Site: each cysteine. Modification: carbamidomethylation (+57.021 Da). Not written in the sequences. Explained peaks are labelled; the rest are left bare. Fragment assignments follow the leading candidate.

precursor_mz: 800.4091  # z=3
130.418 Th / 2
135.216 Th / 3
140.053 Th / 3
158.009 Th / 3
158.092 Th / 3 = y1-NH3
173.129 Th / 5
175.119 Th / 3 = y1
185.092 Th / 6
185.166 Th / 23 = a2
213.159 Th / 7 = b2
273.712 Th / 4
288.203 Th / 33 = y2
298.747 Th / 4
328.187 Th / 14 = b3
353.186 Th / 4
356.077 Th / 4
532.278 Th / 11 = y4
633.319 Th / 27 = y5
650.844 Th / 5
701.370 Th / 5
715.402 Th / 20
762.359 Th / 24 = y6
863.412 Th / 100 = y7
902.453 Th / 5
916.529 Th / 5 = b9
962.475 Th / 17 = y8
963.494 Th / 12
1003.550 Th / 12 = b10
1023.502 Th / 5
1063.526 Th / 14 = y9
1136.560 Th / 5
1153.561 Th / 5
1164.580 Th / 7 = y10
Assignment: VLDAPVHLASMTTTVTETEDLR 0.99
Monoisotopic mass: 2398.2050 Da
Precursor error: +0.2 ppm
Intensity explained: 75%
Protein match: ATP-binding cassette sub-family F member 3 (LOC113504503, A0A7E5WR56)
Taxon: Trichoplusia ni
Observed mass: 2398.205 Da
Residues the ladder does not order: V1-L2, A4-A9, M11-T12, E19-D20

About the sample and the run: Species listed for the study: Spodoptera frugiperda and Trichoplusia ni. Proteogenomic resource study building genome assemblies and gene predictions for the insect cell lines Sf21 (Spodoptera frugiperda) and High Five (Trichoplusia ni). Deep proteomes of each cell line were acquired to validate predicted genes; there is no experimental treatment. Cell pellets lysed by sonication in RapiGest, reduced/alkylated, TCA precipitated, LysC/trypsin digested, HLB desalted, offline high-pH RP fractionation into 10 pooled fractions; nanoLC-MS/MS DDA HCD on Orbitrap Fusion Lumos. Experimental condition: strain: High Five; material: cells; extract: tryptic peptides, high pH reversed-phase prefractionated; method: MaxQuant Andromeda peak list, HCD FTMS. Proteins were subjected to digestion with trypsin. Multiply charged fragments may be listed at their singly charged m/z, since the data were charge-deconvoluted.